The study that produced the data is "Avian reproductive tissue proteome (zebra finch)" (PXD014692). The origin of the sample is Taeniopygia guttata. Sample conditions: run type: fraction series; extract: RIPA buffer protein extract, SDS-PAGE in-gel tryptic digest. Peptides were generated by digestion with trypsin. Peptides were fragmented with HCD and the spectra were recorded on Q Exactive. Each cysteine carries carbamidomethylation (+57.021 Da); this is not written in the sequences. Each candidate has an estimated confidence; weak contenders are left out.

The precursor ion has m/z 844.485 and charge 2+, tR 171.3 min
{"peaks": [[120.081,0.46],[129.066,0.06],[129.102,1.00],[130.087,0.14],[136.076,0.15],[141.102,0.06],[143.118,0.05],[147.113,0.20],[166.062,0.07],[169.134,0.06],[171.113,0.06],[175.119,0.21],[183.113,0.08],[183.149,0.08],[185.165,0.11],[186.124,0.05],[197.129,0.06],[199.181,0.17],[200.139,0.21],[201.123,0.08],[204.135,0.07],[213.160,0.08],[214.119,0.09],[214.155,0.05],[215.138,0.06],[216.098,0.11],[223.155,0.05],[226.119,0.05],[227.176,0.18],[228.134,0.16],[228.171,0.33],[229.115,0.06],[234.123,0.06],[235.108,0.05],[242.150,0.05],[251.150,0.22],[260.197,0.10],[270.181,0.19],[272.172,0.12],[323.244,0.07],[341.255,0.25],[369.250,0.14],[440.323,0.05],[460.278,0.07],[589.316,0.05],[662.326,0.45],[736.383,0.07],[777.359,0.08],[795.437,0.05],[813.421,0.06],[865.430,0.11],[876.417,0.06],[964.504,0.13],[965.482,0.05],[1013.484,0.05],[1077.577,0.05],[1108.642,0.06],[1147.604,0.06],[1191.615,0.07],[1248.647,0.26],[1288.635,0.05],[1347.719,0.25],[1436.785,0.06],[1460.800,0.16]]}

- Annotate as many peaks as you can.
  147.113 [y1]; 260.197 [y2]; 460.278 [y4]; 589.316 [y5]; 736.383 [y6]; 865.430 [y7]; 964.504 [y8]; 1077.577 [y9]; 1191.615 [y10]; 1248.647 [y11]; 1347.719 [y12]; 1460.800 [y13]; 228.171 [b2]; 341.255 [b3]; 440.323 [b4]; 129.102 [y1-H2O]; 130.087 [y1-NH3]; 323.244 [b3-H2O]; 270.181 [int IVG]; 120.081 [immonium F]

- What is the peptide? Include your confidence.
  #1 VKIVGNLVEFEAELK (confident, 99%)

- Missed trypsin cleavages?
  1, C-terminal to K2.

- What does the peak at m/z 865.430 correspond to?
  The peak at m/z 865.430 is assigned to y7, which represents the last 7 residues (EFEAELK), charge 1+.

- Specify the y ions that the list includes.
  y1, y2, y4, y5, y6, y7, y8, y9, y10, y11, y12 and y13.